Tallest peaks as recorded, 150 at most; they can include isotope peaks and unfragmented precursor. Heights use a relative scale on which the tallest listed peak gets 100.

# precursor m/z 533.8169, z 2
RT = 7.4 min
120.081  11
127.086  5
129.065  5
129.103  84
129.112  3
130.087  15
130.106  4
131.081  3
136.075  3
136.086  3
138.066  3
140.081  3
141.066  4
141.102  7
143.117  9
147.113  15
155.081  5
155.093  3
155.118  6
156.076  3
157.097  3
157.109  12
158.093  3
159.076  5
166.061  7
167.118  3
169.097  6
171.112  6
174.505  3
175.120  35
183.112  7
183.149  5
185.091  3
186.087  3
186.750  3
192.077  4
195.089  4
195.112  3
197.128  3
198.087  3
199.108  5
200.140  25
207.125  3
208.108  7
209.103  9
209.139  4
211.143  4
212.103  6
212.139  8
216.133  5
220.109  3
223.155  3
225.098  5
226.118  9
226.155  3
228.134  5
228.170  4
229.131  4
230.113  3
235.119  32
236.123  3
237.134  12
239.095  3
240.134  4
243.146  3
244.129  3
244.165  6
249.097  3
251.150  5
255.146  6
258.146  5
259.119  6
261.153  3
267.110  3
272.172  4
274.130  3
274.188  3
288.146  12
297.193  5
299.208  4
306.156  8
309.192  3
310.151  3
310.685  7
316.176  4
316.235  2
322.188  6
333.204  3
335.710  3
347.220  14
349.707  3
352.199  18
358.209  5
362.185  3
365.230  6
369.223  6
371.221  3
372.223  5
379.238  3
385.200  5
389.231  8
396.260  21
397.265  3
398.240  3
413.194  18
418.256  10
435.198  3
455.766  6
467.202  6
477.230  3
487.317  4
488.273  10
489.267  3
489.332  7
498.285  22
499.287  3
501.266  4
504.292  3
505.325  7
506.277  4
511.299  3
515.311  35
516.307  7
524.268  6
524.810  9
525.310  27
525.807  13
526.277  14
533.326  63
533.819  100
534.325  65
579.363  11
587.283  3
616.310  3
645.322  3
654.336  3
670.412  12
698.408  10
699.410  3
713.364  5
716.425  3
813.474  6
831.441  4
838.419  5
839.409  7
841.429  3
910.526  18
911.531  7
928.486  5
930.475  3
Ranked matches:
1) RPPHPLPPR	almost certain, 99%
Mods: none; Mass error: -0.3 ppm; Cleavages seen: 7 of 8; Organism: Homo sapiens; Measured neutral mass: 1065.619 Da; Stretches of unproven order: P5-L6
Fragment matches: parent++ = 533.819, parent++ M+1 = 534.325, y1 = 175.120, parent-NH3++ = 525.310, y3-NH3 = 352.199, y8 = 910.526, parent-NH3++ M+1 = 525.807, a6 = 670.412, y1-H2O = 157.109, b2-NH3 = 237.134, y5 = 579.363, b6 = 698.408, b4 = 488.273, parent-H2O++ = 524.810, b7-H2O++ = 389.231, y8 M+1 = 911.531, y3 = 369.223, y8++ = 455.766, y7 = 813.474, y2-NH3 = 255.146, y2 = 272.172, b7++ = 398.240, a1 = 129.112, y6 = 716.425, b6 M+1 = 699.410, b6++ = 349.707, y1-NH3 = 158.093, b3-H2O = 333.204

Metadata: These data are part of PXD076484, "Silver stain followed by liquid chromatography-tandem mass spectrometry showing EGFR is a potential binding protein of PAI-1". The sample analysed here came from Homo sapiens. The sample: strain: Panc-1; material: pancreatic ductal adenocarcinoma cells; treatment: pull-down with bait Flag-PAI-1; extract: anti-Flag immunoprecipitate. For digestion, trypsin was used. The instrument in this experiment was Q Exactive Plus; ions were fragmented by HCD.